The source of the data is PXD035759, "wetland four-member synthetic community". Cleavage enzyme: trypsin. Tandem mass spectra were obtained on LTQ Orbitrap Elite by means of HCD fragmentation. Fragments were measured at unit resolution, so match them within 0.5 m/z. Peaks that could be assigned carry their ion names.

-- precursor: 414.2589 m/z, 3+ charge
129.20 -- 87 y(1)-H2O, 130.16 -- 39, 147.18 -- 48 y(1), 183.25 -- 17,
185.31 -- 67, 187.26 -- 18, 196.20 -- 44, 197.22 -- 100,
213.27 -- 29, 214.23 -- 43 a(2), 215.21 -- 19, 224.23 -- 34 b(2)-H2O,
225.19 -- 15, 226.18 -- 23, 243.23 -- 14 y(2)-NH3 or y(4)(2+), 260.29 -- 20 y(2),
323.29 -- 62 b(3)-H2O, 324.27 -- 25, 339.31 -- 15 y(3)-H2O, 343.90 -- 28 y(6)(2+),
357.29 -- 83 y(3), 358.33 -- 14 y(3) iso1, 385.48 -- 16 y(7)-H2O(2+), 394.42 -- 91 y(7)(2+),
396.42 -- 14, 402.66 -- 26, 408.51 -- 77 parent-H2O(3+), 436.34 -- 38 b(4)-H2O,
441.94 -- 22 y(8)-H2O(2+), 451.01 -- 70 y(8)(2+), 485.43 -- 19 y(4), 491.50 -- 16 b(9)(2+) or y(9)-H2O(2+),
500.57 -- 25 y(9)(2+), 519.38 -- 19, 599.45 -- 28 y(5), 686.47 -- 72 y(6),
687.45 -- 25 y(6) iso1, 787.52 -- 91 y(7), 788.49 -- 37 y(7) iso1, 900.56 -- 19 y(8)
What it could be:
  QIVLTSNKPLK: 99%
Modifications: none; Chemical formula: C56H101N15O16; Theoretical neutral mass: 1239.7551 Da; Mass error: -0.2 ppm; Bond coverage: 9 of 10; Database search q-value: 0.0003; Source protein: SLH domain-containing protein (Ccel_3398, B8I1Q1); Location: 437-447; Protein's organism: Ruminiclostridium cellulolyticum; Precursor neutral mass: 1239.755 Da